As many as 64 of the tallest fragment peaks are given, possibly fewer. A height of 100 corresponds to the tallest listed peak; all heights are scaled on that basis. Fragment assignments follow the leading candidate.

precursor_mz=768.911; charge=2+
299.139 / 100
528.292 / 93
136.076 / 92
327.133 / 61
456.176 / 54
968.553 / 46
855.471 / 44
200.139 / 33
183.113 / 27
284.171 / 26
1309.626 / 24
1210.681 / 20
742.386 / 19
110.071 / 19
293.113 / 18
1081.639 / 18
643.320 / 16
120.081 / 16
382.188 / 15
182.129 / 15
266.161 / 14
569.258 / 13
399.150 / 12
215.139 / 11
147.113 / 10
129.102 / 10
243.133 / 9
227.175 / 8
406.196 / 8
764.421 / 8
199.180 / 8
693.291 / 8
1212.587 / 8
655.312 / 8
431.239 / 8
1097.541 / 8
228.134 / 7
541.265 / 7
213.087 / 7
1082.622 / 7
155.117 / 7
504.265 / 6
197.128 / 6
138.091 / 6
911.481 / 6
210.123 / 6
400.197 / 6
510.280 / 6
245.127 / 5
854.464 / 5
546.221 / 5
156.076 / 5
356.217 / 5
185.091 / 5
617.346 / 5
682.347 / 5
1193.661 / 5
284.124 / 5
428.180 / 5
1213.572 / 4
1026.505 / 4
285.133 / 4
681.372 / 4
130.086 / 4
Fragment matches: y(1) +K 147.113; y(2) +H 284.171; y(3) +F 431.239; y(4) +P 528.292; y(5) +D 643.320; y(6) +V 742.386; y(7) +L 855.471; y(8) +I 968.553; y(9) +I 1081.639; y(10) +E 1210.681; b(2) +YY 327.133; b(3) +E 456.176; b(4) +I 569.258; b(5) +I 682.347; y(1)-H2O 129.102; y(1)-NH3 130.086; y(2)-H2O 266.161; y(4)-H2O 510.280; y(10)-NH3 1193.661; a(2) 299.139; a(3) 428.180; a(4) 541.265; int(DP-CO) 185.091; int(II-CO) 199.180; int(DP) 213.087; int(EI-CO) 215.139; int(II) 227.175; int(EI) 243.133; int(PF) 245.127; int(FH) 285.133; int(YE) 293.113; int(EII) 356.217; int(PFH) 382.188; int(YEI) 406.196; imm(H) 110.071; imm(F) 120.081; imm(Y) 136.076
Candidate: YYEIILVDPFHK
Match confidence: very strong, 99%
Close rivals: nothing close
Modified residues: none | Monoisotopic mass: 1535.8024 Da | Source protein: Ribosomal protein L15 (MEDL_68609, A0A8S3VI04) | Position in protein: 95-106 | Precursor neutral mass: 1535.807 Da

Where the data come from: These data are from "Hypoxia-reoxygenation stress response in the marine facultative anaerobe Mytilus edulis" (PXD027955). The material is from Mytilus edulis. Recorded for this sample: material: digestive gland mitochondria; extract: phosphoprotein enrichment; treatment: hypoxia-reoxygenation (10 min anoxia, 15 min reoxygenation). Proteins were subjected to digestion with trypsin. The peptides were measured on Q Exactive.